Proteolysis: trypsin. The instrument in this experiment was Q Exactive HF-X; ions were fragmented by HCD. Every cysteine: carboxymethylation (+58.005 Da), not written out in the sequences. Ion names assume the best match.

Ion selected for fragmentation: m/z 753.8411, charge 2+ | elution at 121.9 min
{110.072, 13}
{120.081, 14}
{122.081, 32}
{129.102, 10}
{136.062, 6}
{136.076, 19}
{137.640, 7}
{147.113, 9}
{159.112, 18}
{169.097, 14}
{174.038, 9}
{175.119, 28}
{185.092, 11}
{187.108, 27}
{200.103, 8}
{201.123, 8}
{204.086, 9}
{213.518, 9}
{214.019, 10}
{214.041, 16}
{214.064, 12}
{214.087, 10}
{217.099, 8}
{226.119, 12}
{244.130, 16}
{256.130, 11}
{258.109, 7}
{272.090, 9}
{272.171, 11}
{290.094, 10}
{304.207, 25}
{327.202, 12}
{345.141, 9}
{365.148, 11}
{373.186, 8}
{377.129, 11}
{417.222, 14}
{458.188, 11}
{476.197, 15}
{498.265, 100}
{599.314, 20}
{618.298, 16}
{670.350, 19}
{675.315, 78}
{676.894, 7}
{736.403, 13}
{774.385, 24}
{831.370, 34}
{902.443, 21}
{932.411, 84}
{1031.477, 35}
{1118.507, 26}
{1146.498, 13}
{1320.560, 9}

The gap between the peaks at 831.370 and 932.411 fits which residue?
Difference 101.041, in line with threonine (T) (residue mass 101.048).

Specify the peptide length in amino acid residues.
14 amino acid residues.

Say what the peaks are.
* 175.119 = y1+ +R
* 498.265 = y4+ +PPE
* 599.314 = y5+ +T
* 670.350 = y6+ +A
* 831.370 = y7+ +C
* 932.411 = y8+ +T
* 1031.477 = y9+ +V
* 1146.498 = y10+ +D
* 1320.560 = y12+ +SS
* 187.108 = b2+ +VS
* 476.197 = b5+ +SSD
* 169.097 = b2-H2O+
* 256.130 = b3-H2O+
* 458.188 = b5-H2O+
* 159.112 = a2+
* 201.123 = int(VT)
* 377.129 = int(SSSD)

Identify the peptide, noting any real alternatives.
VSSSDVTCATPPER - confident, 99%